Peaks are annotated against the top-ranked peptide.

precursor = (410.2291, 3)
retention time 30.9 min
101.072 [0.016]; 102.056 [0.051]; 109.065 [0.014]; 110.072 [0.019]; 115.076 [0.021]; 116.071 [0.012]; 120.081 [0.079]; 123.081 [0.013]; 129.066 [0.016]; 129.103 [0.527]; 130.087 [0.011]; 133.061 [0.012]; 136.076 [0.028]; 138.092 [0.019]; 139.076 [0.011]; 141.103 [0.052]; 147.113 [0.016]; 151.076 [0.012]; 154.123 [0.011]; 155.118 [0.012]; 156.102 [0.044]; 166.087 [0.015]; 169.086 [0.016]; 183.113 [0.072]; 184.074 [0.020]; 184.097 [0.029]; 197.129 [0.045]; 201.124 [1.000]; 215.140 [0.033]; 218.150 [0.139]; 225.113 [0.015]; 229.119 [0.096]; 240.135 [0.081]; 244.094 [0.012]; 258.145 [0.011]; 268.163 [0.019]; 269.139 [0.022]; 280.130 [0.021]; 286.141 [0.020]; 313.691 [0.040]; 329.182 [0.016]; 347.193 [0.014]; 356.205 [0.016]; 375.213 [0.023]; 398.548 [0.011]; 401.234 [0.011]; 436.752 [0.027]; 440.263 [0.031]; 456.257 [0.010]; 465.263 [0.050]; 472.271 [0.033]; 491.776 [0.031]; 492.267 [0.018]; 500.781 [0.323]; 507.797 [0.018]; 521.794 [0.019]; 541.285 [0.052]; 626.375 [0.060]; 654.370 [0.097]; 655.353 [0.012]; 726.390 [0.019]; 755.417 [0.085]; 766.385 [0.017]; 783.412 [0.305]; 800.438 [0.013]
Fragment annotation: {"218.150": "y2 +KA", "347.193": "y3 +E", "401.234": "y7++", "436.752": "y8++ +A", "472.271": "y9++ +A", "500.781": "y10++ +G", "229.119": "b2 +DL", "286.141": "b3 +G", "655.353": "b7", "329.182": "y3-H2O", "491.776": "y10-H2O++", "492.267": "y10-NH3++", "201.124": "a2", "258.145": "a3", "101.072": "int. GA-CO", "129.066": "int. GA", "356.205": "int. GAAR", "102.056": "E immonium"}
Likeliest peptide: DLGAARANLEKA
Probability: 99%
Molecular formula: C51H89N17O18
Precursor mass error: +6.8 ppm
Intensity explained: 46%
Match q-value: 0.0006
Taxon: Mus musculus
Observed mass: 1227.665 Da
Stretches of unproven order: D1-L2, R6-A7, N8-L9, K11-A12

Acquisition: Origin (species): Mus musculus. Recorded for this sample: material: brain; strain: C57BL/KS; genotype: Lepr db/+; health: lean control; time: age 15 weeks. The samples were not digested with a protease. Fragmentation mode: HCD.